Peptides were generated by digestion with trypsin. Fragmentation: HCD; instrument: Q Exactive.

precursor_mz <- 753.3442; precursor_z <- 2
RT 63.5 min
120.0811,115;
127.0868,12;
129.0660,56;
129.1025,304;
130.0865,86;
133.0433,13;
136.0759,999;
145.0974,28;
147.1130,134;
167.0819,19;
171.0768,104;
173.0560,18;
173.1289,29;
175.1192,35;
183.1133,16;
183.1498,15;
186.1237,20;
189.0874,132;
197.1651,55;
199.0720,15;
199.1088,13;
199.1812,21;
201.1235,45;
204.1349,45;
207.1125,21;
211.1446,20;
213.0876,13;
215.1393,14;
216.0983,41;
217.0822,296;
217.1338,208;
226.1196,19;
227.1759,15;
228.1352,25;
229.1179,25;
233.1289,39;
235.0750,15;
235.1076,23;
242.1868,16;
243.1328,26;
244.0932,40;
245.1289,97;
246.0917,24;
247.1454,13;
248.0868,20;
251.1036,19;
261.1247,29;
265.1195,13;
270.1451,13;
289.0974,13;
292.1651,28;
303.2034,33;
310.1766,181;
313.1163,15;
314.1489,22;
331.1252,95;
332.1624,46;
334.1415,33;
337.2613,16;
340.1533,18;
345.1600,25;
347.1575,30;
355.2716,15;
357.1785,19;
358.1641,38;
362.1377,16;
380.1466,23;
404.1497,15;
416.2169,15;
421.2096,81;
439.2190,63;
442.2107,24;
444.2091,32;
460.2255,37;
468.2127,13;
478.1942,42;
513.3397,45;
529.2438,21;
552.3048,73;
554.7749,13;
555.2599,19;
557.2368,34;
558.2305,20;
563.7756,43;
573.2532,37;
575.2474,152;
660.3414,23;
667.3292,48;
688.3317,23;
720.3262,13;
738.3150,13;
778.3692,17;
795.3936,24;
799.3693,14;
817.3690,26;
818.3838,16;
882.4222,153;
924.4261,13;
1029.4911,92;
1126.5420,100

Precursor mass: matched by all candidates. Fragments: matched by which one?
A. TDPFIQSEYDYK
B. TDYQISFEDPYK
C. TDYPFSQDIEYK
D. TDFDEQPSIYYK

C (TDYPFSQDIEYK).

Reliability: almost certain
Peak annotations: y1 (147.1130); y2 (310.1766); y3 (439.2190); y4 (552.3048); y5 (667.3292); y6 (795.3936); y7 (882.4222); y8 (1029.4911); y9 (1126.5420); y9++ (563.7756); b2 (217.0822); b3 (380.1466); y1-H2O (129.1025); y1-NH3 (130.0865); y2-H2O (292.1651); y3-H2O (421.2096); y6-NH3 (778.3692); y9-H2O++ (554.7749); y9-NH3++ (555.2599); b2-H2O (199.0720); b3-H2O (362.1377); a2 (189.0874); int(DI-CO) (201.1235); int(FS-CO) (207.1125); int(IE-CO) (215.1393); int(SQ) (216.0983); int(PF-CO) (217.1338); int(DI) (229.1179); int(YP-CO) (233.1289); int(FS) (235.1076); int(IE) (243.1328); int(QD) (244.0932); int(PF) (245.1289); int(YP) (261.1247); int(SQD-H2O) (313.1163); int(PFS-H2O) (314.1489); int(SQD) (331.1252); int(PFS) (332.1624); int(DIE-H2O) (340.1533); int(QDI) (357.1785); int(DIE) (358.1641); int(SQDI) (444.2091); int(FSQD) (478.1942); int(PFSQD) (575.2474); int(PFSQDI) (688.3317); imm. F (120.0811); imm. Y (136.0759)